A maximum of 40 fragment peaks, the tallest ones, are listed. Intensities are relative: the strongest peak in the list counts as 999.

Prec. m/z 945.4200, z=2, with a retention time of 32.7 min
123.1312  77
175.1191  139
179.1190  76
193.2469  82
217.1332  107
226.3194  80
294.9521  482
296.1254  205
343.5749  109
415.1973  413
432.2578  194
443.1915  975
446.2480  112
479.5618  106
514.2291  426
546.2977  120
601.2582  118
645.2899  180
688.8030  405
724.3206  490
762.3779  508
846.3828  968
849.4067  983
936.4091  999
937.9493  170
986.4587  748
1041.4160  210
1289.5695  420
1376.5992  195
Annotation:
175.1191: y(1)
432.2578: y(4)
546.2977: y(5)
762.3779: y(7)
849.4067: y(8)
986.4587: y(9)
1289.5695: y(12)
645.2899: y(12)++
1376.5992: y(13)
688.8030: y(13)++
724.3206: y(14)++
846.3828: y(16)++
296.1254: b(3)
443.1915: b(4)
514.2291: b(5)
601.2582: b(6)
1041.4160: b(10)
415.1973: a(4)
936.4091: precursor-H2O++
Proposed peptide: [Gln->pyro-Glu]-QSPFASSSEHSSENGSLR - near certain
Molecular formula: C77H116N24O32; Mass error: +3.5 ppm; Residues whose order the peaks leave open: Q1-S2, S7-E9, S12-E13, G15-L17

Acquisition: Species: Homo sapiens. Proteins were proteolysed with trypsin. Fragmentation technique: HCD.